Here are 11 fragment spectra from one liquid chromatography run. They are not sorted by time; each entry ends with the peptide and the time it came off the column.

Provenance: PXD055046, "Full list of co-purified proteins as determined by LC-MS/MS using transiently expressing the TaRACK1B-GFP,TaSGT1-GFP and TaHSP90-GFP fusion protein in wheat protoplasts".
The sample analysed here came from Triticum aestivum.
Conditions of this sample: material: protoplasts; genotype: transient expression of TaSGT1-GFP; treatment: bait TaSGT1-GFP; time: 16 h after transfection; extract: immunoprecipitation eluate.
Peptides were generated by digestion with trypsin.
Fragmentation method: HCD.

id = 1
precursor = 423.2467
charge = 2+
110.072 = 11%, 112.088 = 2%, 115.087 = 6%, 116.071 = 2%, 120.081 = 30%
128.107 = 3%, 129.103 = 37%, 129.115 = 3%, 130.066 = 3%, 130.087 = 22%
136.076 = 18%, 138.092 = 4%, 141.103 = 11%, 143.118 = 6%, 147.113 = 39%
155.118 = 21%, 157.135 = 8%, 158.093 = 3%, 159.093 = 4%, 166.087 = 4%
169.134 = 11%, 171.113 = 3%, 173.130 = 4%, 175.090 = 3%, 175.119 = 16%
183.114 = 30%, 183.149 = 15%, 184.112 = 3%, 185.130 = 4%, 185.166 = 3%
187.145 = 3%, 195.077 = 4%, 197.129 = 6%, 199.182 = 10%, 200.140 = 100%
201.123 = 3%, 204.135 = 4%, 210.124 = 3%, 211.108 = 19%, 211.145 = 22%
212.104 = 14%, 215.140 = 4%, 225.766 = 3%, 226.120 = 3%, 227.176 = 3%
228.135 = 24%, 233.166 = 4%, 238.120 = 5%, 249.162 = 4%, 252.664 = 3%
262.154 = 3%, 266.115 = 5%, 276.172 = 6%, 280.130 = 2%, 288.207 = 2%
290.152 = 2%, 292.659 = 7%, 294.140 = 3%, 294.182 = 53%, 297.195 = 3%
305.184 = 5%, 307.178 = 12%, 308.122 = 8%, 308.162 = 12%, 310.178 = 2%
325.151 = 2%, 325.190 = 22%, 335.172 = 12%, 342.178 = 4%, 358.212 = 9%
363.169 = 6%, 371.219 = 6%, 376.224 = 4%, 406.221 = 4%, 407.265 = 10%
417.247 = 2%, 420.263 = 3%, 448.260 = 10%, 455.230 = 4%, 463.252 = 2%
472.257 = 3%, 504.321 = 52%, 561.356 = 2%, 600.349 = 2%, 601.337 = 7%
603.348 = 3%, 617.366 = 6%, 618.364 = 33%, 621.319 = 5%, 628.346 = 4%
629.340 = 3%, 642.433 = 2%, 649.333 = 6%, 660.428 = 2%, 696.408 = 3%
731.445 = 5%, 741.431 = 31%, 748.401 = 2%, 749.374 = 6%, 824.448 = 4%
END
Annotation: 147.11 -> y1 +K | 294.18 -> y2 +F | 407.27 -> y3 +L | 504.32 -> y4 +P | 252.66 -> y4 2+ | 618.36 -> y5 +N | 731.45 -> y6 +L | 228.14 -> b2 +NL | 342.18 -> b3 +N | 129.10 -> y1-H2O | 130.09 -> y1-NH3 | 276.17 -> y2-H2O | 601.34 -> y5-NH3 | 210.12 -> b2-H2O | 211.11 -> b2-NH3 | 325.15 -> b3-NH3 | 200.14 -> a2 | 183.15 -> int PL-CO | 211.15 -> int PL | 212.10 -> int NP | 325.19 -> int LNP | 358.21 -> int PLF | 472.26 -> int NPLF | 120.08 -> imm F
Candidate sequences:
1. NLNPLFK, near certain
Recorded at 35.0 min

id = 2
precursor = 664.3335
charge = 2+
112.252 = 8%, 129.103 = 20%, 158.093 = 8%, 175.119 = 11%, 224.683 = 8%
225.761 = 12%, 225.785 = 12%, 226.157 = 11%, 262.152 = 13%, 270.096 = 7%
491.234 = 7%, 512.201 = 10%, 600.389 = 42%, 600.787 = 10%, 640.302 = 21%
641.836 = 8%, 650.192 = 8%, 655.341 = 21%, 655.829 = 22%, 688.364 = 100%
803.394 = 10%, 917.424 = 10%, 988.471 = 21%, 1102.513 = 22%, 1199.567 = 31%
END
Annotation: 175.12 -> y1 +R | 262.15 -> y2 +S | 688.36 -> y6 | 803.39 -> y7 +D | 917.42 -> y8 +N | 988.47 -> y9 +A | 1102.51 -> y10 +N | 1199.57 -> y11 +P | 226.16 -> b2 +KP | 640.30 -> b6 | 158.09 -> y1-NH3 | 655.34 -> precursor-H2O 2+ | 655.83 -> precursor-NH3 2+
Candidate sequences:
1. KPNANDPSLESR, near certain
Recorded at 12.2 min

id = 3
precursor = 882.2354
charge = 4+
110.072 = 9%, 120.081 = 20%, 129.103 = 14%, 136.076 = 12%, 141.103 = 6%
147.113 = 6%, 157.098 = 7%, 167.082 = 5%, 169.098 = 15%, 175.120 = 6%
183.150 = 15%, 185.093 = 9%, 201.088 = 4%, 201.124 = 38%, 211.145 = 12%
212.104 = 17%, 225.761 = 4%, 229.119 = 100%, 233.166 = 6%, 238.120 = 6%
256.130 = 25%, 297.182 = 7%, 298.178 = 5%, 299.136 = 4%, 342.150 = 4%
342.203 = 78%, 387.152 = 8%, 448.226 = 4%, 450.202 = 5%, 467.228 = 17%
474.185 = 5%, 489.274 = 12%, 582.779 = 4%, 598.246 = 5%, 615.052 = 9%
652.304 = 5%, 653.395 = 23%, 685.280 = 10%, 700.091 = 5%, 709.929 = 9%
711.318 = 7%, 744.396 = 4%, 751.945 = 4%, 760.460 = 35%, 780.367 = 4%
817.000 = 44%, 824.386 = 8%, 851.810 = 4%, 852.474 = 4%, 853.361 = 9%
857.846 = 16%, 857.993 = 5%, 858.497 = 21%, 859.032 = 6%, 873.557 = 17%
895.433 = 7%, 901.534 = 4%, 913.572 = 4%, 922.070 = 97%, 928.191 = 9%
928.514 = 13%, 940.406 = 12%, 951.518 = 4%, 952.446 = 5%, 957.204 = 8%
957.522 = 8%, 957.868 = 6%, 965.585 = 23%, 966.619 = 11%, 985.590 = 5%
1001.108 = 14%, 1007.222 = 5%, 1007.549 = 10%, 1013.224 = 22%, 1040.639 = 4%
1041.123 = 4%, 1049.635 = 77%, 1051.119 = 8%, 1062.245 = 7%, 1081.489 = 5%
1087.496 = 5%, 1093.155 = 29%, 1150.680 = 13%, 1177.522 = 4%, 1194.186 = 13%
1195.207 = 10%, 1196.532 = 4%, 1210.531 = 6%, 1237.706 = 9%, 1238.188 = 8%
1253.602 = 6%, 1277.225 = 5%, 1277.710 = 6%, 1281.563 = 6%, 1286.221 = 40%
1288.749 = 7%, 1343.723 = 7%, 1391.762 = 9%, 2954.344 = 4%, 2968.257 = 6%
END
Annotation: 147.11 -> y1 +K | 653.40 -> y12 2+ | 709.93 -> y13 2+ +L | 760.46 -> y14 2+ +T | 817.00 -> y15 2+ +I | 873.56 -> y16 2+ +I | 922.07 -> y17 2+ +P | 615.05 -> y17 3+ | 965.59 -> y18 2+ +S | 1001.11 -> y19 2+ +A | 1049.64 -> y20 2+ +P | 700.09 -> y20 3+ | 1093.16 -> y21 2+ +S | 1194.19 -> y23 2+ +SD | 1237.71 -> y24 2+ +S | 1286.22 -> y25 2+ +P | 1391.76 -> y27 2+ +PN | 928.19 -> y27 3+ | 957.20 -> y28 3+ +S | 1013.22 -> y30 3+ +PA | 1062.25 -> y31 3+ +F | 229.12 -> b2 +DL | 342.20 -> b3 +L | 489.27 -> b4 +F | 744.40 -> b7 +PAS | 129.10 -> y1-H2O | 1288.75 -> y12-NH3 | 751.95 -> y14-NH3 2+ | 1040.64 -> y20-H2O 2+ | 1041.12 -> y20-NH3 2+ | 1277.23 -> y25-H2O 2+ | 1277.71 -> y25-NH3 2+ | 201.12 -> a2 | 141.10 -> int PA-CO | 157.10 -> int SP-CO | 167.08 -> int SP-H2O | 169.10 -> int PA | 183.15 -> int PI-CO | 185.09 -> int SP | 211.15 -> int PI | 212.10 -> int PN | 238.12 -> int PAS-H2O | 256.13 -> int PAS | 298.18 -> int SPI | 299.14 -> int SPN | 387.15 -> int PSSD | 467.23 -> int PASPN | 474.19 -> int PSSDS | 598.25 -> int PNPSSD | 120.08 -> imm F
Candidate sequences:
1. DLLFPASPNPSSDSPASPIITLPLLRPSGRPQGK, near certain
Apparently also in the isolation window: VHDDMLLAASEALAEEATQENFDK, charge 3, m/z 883.08; its peaks: 711.32 -> b6 | 895.43 -> b8 | 952.45 -> y8 | 1081.49 -> y9 | 1210.53 -> y10 | 1281.56 -> y11
Recorded at 65.6 min

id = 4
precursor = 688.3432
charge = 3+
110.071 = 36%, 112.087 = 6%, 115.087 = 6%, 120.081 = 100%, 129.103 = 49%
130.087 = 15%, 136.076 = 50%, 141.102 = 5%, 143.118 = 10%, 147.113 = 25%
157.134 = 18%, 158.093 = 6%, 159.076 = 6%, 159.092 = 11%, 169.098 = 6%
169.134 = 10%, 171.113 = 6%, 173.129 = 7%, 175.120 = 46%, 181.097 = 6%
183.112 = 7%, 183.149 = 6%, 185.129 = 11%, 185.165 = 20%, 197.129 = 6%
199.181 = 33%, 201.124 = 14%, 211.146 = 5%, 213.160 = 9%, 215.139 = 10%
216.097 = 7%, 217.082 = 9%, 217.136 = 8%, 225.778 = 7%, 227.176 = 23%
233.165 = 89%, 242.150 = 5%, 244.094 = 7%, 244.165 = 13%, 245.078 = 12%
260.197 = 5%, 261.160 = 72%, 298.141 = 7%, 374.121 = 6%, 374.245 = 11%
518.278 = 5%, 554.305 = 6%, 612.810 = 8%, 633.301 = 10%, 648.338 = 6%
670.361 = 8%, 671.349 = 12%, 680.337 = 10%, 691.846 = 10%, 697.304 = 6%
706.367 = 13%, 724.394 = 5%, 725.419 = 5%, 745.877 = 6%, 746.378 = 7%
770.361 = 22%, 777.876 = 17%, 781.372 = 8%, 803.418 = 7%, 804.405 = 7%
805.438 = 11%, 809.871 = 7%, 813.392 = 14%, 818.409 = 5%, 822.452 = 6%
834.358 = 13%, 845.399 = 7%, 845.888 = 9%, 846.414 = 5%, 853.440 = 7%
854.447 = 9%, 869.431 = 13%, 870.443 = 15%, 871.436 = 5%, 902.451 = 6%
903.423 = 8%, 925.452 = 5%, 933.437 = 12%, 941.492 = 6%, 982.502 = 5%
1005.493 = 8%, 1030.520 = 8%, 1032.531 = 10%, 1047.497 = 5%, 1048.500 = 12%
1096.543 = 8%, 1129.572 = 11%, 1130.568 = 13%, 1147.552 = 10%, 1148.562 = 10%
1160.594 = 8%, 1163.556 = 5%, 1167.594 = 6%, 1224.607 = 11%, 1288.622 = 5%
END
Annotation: 175.12 -> y1 +R | 697.30 -> y5 | 834.36 -> y6 +H | 933.44 -> y7 +V | 1288.62 -> y11 | 680.34 -> y12 2+ +A | 781.37 -> y14 2+ +DS | 809.87 -> y15 2+ +G | 845.40 -> y16 2+ +A | 261.16 -> b2 +LF | 374.25 -> b3 +L | 871.44 -> b17 2+ | 158.09 -> y1-NH3 | 518.28 -> y4-CH4SO | 633.30 -> y5-CH4SO | 770.36 -> y6-CH4SO | 869.43 -> y7-CH4SO | 1167.59 -> y10-CH4SO | 777.88 -> y15-CH4SO 2+ | 813.39 -> y16-CH4SO 2+ | 233.17 -> a2 | 216.10 -> int SAG | 242.15 -> int LAG | 244.09 -> int AGD | 110.07 -> imm H | 112.09 -> imm R-NH3 | 120.08 -> imm F
Candidate sequences:
1. LFLAGDSAGANIVHDM(+15.99)LM(+15.99)R, near certain
Recorded at 45.6 min

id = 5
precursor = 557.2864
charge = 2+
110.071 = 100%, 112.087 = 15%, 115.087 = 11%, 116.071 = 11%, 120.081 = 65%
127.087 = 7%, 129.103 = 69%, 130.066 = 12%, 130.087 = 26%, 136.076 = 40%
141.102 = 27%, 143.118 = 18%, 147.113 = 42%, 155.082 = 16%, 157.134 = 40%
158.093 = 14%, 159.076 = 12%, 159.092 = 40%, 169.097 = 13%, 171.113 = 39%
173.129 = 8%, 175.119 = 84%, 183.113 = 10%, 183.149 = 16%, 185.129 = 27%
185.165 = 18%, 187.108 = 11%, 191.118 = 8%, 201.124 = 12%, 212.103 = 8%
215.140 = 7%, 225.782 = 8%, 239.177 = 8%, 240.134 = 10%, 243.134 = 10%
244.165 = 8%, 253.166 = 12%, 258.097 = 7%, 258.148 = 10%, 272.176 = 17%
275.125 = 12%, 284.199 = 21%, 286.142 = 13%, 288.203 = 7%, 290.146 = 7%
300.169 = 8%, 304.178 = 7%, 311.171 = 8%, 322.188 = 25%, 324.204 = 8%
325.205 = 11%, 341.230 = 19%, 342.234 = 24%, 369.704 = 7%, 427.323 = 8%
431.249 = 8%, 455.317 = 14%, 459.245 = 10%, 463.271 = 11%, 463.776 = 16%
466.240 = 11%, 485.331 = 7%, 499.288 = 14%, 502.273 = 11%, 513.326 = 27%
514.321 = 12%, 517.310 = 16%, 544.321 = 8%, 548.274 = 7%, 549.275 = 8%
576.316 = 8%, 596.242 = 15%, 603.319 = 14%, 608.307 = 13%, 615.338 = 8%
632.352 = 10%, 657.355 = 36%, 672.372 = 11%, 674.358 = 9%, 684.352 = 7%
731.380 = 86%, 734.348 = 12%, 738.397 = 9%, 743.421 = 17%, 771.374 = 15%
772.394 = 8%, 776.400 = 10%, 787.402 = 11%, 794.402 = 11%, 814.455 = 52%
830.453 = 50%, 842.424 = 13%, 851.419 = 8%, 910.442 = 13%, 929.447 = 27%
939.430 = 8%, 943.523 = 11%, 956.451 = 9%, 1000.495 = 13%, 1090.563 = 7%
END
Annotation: 175.12 -> y1 +R | 322.19 -> y2 +F | 684.35 -> y5 +YQA | 771.37 -> y6 +S | 842.42 -> y7 +A | 929.45 -> y8 +S | 1000.50 -> y9 +A | 185.13 -> b2 +LA | 158.09 -> y1-NH3 | 304.18 -> y2-H2O | 157.13 -> a2 | 244.17 -> a3 | 548.27 -> precursor-H2O 2+ | 112.09 -> imm R-NH3 | 120.08 -> imm F | 136.08 -> imm Y
Candidate sequences:
1. LASASYQAFR, near certain
Recorded at 27.5 min

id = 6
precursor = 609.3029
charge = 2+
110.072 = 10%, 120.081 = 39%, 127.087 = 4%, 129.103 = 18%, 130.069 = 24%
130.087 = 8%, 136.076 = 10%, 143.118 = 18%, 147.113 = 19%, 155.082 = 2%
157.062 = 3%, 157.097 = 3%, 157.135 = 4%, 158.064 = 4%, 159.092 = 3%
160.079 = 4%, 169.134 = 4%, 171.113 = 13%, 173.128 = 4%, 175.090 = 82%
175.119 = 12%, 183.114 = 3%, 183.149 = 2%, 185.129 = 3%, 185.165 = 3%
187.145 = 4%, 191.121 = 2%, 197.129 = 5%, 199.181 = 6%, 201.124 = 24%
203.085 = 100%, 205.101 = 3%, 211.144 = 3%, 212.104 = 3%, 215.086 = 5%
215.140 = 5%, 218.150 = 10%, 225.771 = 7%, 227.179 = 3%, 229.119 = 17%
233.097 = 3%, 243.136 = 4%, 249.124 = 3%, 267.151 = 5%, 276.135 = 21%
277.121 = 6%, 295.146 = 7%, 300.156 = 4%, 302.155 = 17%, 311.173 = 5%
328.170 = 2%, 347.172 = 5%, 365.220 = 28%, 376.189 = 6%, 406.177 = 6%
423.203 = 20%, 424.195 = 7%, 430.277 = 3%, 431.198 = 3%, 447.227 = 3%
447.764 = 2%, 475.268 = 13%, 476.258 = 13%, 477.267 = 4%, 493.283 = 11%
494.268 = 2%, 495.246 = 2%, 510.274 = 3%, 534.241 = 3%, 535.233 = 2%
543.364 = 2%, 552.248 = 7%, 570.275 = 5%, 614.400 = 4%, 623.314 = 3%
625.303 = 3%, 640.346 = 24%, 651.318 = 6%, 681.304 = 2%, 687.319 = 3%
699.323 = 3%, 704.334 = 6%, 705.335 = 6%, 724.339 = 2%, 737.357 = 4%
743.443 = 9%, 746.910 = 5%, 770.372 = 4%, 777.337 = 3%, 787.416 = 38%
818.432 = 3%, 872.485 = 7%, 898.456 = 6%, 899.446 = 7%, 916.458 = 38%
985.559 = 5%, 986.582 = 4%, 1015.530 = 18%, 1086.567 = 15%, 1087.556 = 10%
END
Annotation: 147.11 -> y1 +K | 218.15 -> y2 +A | 365.22 -> y3 +F | 493.28 -> y4 +Q | 640.35 -> y5 +F | 787.42 -> y6 +F | 916.46 -> y7 +E | 1015.53 -> y8 +V | 1086.57 -> y9 +A | 203.09 -> b2 +MA | 302.16 -> b3 +V | 431.20 -> b4 +E | 129.10 -> y1-H2O | 130.09 -> y1-NH3 | 201.12 -> y2-NH3 | 475.27 -> y4-H2O | 898.46 -> y7-H2O | 175.09 -> a2 | 143.12 -> int AV-CO | 171.11 -> int AV | 229.12 -> int VE | 249.12 -> int EF-CO | 267.15 -> int FF-CO | 276.14 -> int FQ | 277.12 -> int EF | 295.15 -> int FF | 300.16 -> int AVE | 347.17 -> int QFA | 376.19 -> int VEF | 423.20 -> int FFQ | 447.23 -> int AVEF | 552.25 -> int EFFQ | 570.28 -> int FFQF | 120.08 -> imm F
Candidate sequences:
1. MAVEFFQFAK, near certain
Apparently also in the isolation window: MTLEEALAIAR, charge 2, m/z 609.33; its peaks: 175.12 -> y1 | 233.10 -> b2 | 430.28 -> y4 | 543.36 -> y5 | 614.40 -> y6 | 743.44 -> y7 | 872.49 -> y8
Recorded at 54.9 min

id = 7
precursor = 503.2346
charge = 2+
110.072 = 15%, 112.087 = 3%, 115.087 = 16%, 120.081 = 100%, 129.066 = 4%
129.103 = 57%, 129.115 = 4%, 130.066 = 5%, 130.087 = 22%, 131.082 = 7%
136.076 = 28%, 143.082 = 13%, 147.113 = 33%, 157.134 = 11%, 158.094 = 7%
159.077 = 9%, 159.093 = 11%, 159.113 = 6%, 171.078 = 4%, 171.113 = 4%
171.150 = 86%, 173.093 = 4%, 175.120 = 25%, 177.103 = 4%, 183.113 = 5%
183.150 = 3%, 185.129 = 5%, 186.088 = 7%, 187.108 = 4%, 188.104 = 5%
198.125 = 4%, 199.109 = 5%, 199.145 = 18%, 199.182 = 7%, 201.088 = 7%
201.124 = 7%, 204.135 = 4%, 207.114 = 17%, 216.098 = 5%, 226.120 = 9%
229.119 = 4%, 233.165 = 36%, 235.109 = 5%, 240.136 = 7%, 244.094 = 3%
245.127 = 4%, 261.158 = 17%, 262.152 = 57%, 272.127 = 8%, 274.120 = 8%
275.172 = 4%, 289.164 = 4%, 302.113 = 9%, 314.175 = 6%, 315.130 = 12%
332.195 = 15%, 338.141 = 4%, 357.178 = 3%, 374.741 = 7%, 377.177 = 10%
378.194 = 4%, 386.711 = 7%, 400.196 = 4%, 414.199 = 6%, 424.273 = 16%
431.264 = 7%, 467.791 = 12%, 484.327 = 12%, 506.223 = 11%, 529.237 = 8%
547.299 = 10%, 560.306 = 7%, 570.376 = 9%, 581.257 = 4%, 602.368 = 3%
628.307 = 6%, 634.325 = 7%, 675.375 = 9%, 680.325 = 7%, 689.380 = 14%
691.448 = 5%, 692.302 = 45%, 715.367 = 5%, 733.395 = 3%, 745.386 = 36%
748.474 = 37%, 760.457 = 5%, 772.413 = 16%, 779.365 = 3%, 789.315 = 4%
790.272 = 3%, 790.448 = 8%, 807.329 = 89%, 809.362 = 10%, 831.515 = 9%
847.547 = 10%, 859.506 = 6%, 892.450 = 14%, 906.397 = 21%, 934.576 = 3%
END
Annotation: 175.12 -> y1 +R | 262.15 -> y2 +S | 377.18 -> y3 +D | 506.22 -> y4 +E | 692.30 -> y5 +W | 807.33 -> y6 +D | 906.40 -> y7 +V | 199.15 -> b2 +VV | 314.18 -> b3 +D | 158.09 -> y1-NH3 | 245.13 -> y2-NH3 | 338.14 -> y5-NH3 2+ | 789.32 -> y6-H2O | 171.15 -> a2 | 112.09 -> imm R-NH3 | 129.12 -> imm R | 159.09 -> imm W
Candidate sequences:
1. VVDWEDSR, near certain
Apparently also in the isolation window: LFGQEVANK, charge 2, m/z 503.27; its peaks: 147.11 -> y1 | 261.16 -> y2 | 332.20 -> y3 | 431.26 -> y4 | 560.31 -> y5 | 745.39 -> b7 | 892.45 -> y8
Recorded at 25.0 min

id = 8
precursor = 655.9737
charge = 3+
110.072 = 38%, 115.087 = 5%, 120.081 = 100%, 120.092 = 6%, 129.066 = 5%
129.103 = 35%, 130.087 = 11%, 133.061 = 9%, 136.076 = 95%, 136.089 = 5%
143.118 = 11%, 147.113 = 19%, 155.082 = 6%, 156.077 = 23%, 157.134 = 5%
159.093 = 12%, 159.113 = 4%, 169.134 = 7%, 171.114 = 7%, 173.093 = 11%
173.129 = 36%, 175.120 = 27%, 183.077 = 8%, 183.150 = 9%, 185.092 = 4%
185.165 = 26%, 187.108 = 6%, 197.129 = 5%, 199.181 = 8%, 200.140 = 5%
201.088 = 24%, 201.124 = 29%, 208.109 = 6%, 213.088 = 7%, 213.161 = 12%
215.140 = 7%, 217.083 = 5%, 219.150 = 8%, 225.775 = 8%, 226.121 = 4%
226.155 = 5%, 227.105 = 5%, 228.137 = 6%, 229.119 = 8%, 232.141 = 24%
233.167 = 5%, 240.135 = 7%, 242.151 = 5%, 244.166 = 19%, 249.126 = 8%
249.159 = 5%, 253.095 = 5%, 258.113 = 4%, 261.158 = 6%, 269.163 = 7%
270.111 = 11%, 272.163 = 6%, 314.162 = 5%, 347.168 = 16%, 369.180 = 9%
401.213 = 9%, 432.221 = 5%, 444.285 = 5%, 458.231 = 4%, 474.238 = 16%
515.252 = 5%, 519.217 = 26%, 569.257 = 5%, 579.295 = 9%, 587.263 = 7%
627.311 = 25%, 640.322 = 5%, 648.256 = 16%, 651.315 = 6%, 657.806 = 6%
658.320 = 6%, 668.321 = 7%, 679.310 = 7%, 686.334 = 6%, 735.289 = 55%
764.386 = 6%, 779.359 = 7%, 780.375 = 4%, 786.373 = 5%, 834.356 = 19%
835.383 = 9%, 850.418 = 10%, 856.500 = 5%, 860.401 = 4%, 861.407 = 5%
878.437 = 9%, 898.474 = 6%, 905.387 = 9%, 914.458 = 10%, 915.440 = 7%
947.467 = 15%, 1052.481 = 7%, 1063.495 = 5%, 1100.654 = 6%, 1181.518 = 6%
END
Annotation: 175.12 -> y1 +R | 232.14 -> y2 +G | 347.17 -> y3 +D | 519.22 -> y5 +GD | 648.26 -> y6 +E | 735.29 -> y7 +S | 834.36 -> y8 +V | 905.39 -> y9 +A | 1052.48 -> y10 +F | 1181.52 -> y11 +E | 201.12 -> b2 +SL | 272.16 -> b3 +A | 458.23 -> b5 +EG | 587.26 -> b6 +E | 686.33 -> b7 +V | 914.46 -> b9 +VE | 569.26 -> b6-H2O | 668.32 -> b7-H2O | 173.13 -> a2 | 244.17 -> a3 | 120.08 -> imm F
Candidate sequences:
1. SLAEGEVVEFAVSEGDDGR, near certain
Recorded at 52.0 min

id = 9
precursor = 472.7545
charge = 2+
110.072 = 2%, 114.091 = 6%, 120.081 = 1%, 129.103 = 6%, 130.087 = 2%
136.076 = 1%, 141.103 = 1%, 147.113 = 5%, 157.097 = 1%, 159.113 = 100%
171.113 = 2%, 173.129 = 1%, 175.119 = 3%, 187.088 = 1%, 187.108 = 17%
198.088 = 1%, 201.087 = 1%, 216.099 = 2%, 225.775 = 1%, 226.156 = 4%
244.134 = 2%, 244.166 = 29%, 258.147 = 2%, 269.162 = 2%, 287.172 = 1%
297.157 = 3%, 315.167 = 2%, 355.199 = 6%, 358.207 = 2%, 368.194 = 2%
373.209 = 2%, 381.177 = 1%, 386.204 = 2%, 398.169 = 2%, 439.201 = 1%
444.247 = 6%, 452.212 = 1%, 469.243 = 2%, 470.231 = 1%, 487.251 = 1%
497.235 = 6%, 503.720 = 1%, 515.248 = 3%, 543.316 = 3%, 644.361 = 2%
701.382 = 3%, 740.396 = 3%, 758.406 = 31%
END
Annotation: 147.11 -> y1 +K | 244.17 -> y2 +P | 373.21 -> y3 +E | 487.25 -> y4 +N | 701.38 -> y6 +IT | 129.10 -> y1-H2O | 130.09 -> y1-NH3 | 226.16 -> y2-H2O | 355.20 -> y3-H2O | 469.24 -> y4-H2O | 470.23 -> y4-NH3
Candidate sequences:
1. KDITNEPK, near certain
Recorded at 17.0 min

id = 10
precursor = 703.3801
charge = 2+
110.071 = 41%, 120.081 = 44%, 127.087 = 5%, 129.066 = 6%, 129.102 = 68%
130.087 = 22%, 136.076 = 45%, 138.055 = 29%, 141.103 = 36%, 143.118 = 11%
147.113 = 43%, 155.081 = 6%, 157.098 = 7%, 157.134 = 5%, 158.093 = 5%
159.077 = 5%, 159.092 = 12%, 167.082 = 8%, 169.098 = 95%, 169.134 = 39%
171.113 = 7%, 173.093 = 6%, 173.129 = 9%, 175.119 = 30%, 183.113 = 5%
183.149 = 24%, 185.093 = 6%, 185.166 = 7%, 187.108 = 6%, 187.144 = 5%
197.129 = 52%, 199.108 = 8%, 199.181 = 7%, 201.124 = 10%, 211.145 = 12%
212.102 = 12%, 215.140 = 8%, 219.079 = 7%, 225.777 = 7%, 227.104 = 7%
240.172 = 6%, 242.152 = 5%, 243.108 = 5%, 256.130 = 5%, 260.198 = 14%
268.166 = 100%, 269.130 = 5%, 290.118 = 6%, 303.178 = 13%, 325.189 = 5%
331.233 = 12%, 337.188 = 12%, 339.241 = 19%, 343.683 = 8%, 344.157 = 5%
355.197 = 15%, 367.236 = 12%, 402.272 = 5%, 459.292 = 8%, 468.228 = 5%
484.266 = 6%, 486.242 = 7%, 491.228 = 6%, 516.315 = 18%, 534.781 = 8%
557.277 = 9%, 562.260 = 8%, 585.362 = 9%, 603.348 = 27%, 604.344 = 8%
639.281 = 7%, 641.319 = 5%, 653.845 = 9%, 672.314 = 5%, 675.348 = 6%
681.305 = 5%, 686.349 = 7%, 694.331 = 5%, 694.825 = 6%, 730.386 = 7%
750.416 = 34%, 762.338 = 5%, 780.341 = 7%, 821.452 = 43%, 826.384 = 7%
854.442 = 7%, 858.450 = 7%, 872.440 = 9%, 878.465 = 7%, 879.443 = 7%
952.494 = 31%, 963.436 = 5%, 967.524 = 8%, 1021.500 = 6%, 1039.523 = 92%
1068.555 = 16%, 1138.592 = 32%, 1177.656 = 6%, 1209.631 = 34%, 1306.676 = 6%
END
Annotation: 147.11 -> y1 +K | 260.20 -> y2 +L | 331.23 -> y3 +A | 402.27 -> y4 +A | 459.29 -> y5 +G | 516.32 -> y6 +G | 603.35 -> y7 +S | 750.42 -> y8 +F | 821.45 -> y9 +A | 952.49 -> y10 +M | 1039.52 -> y11 +S | 1138.59 -> y12 +V | 1209.63 -> y13 +A | 1306.68 -> y14 +P | 653.85 -> y14 2+ | 197.13 -> b2 +VP | 268.17 -> b3 +A | 367.24 -> b4 +V | 129.10 -> y1-H2O | 130.09 -> y1-NH3 | 872.44 -> b9-H2O | 169.13 -> a2 | 240.17 -> a3 | 339.24 -> a4 | 129.07 -> int GA | 141.10 -> int PA-CO | 143.12 -> int AV-CO | 169.10 -> int PA | 171.11 -> int AV | 187.11 -> int VS | 219.08 -> int SM | 290.12 -> int SMA | 355.20 -> int PAVS | 486.24 -> int PAVSM | 557.28 -> int PAVSMA | 120.08 -> imm F
Candidate sequences:
1. VPAVSMAFSGGAALK, near certain
Recorded at 46.2 min

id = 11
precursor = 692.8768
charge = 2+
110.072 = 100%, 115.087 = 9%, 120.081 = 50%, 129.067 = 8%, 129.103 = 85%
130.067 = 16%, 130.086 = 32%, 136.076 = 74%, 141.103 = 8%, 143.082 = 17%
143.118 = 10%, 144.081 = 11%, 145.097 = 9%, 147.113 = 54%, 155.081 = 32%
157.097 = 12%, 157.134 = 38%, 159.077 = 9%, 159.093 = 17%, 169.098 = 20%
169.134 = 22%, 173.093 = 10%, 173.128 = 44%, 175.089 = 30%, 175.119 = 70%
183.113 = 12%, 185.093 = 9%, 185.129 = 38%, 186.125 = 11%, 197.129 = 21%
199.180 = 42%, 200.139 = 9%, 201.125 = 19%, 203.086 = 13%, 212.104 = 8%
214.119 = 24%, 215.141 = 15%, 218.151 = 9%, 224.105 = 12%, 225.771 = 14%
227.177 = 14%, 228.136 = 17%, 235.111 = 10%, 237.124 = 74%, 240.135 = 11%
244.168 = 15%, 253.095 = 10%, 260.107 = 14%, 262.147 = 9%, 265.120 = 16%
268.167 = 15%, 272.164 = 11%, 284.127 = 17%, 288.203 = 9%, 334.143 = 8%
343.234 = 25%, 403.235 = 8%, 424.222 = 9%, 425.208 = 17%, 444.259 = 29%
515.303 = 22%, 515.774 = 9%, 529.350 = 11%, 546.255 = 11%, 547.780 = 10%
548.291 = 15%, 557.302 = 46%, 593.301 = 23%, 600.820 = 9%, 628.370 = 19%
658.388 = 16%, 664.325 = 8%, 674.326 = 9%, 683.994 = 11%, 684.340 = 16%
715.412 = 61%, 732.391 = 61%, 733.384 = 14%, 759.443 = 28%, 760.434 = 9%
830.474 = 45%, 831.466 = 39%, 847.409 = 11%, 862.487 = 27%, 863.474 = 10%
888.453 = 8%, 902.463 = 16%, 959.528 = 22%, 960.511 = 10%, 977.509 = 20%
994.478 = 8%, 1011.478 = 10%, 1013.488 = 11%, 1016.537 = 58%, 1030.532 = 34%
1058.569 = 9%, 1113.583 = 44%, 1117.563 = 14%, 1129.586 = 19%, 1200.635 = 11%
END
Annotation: 175.12 -> y1 +R | 288.20 -> y2 +I | 529.35 -> y4 +QI | 658.39 -> y5 +E | 759.44 -> y6 +T | 830.47 -> y7 +A | 959.53 -> y8 +E | 1016.54 -> y9 +G | 1113.58 -> y10 +P | 557.30 -> y10 2+ | 1200.64 -> y11 +S | 600.82 -> y11 2+ | 185.13 -> b2 +AL | 272.16 -> b3 +S | 548.29 -> y10-H2O 2+ | 157.13 -> a2 | 244.17 -> a3 | 284.13 -> int PGE
Candidate sequences:
1. ALSPGEATEQIIR, near certain
Recorded at 37.7 min